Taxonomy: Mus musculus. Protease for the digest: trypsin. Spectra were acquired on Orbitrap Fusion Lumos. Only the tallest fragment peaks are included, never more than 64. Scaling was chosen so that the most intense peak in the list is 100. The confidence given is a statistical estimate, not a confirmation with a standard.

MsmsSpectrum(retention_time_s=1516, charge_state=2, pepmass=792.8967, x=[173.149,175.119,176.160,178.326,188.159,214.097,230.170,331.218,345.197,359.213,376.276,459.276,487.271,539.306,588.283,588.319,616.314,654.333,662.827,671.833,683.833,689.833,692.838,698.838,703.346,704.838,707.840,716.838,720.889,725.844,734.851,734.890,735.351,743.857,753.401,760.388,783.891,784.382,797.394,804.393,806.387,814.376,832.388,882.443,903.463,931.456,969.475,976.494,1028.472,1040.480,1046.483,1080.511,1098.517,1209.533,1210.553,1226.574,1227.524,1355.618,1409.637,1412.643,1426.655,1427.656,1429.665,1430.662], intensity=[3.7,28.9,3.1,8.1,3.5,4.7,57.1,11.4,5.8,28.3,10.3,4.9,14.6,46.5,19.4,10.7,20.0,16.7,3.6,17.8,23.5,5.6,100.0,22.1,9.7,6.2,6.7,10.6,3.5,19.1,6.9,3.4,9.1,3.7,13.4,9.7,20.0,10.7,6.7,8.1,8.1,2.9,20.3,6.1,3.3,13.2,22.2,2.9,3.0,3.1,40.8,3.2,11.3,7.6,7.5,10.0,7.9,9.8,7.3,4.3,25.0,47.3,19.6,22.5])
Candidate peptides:
1. (tmt)-EQESEVDM(diox)K(tmt) [90%]
Calculated mass: 1583.7754 Da; Precursor mass error: +2.1 ppm; Intensity explained: 45%; From protein: NADH dehydrogenase [ubiquinone] iron-sulfur protein 8, mitochondrial (Ndufs8, Q8K3J1); Protein positions: 43-51; Measured neutral mass: 1583.779 Da; Order not shown by the fragments: none
Ion assignments: 230.170 = tag ion; 331.218 = a1; 359.213 = b1; 376.276 = y1; 459.276 = a2; 487.271 = b2; 539.306 = y2; 588.319 = a3; 616.314 = b3; 654.333 = y3; 703.346 = b4; 753.401 = y4; 783.891 = precursor-H2O(2+); 784.382 = precursor-NH3(2+); 804.393 = a5; 814.376 = b5-H2O; 832.388 = b5; 882.443 = y5; 903.463 = a6; 931.456 = b6; 969.475 = y6; 1028.472 = b7-H2O; 1046.483 = b7; 1080.511 = y7-H2O; 1098.517 = y7; 1226.574 = y8